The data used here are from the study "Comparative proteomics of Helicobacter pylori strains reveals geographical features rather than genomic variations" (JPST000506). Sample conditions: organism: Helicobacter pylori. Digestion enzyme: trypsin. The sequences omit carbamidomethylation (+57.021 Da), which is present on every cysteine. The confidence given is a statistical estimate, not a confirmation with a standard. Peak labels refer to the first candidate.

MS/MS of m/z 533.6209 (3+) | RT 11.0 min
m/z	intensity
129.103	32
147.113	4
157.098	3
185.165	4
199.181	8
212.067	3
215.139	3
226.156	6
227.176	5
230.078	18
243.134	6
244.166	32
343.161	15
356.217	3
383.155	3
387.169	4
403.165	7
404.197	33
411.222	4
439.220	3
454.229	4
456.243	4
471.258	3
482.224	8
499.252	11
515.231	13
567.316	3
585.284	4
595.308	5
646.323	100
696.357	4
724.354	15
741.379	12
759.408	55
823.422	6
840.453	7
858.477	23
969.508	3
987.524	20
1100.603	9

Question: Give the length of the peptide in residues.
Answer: Length: 14 residues.

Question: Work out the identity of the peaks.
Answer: {"129.103": "a2", "147.113": "y1", "157.098": "b2", "199.181": "internal-LL-CO", "215.139": "internal-LE-CO", "226.156": "y2-H2O", "227.176": "internal-LL", "230.078": "internal-DN", "243.134": "internal-LE", "244.166": "y2", "343.161": "internal-DNL", "356.217": "internal-LLE", "387.169": "y3-NH3", "403.165": "internal-LEC", "404.197": "y3", "456.243": "internal-DNLL", "471.258": "a5", "482.224": "b5-NH3", "499.252": "b5", "515.231": "y4-H2O", "595.308": "b6-NH3", "646.323": "y5", "724.354": "b7-NH3", "741.379": "b7", "759.408": "y6", "823.422": "b8-NH3", "840.453": "b8", "858.477": "y7", "969.508": "y8-H2O", "987.524": "y8", "1100.603": "y9"}

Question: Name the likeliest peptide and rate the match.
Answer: GVDNLLEVLLECPK (confidence 0.99)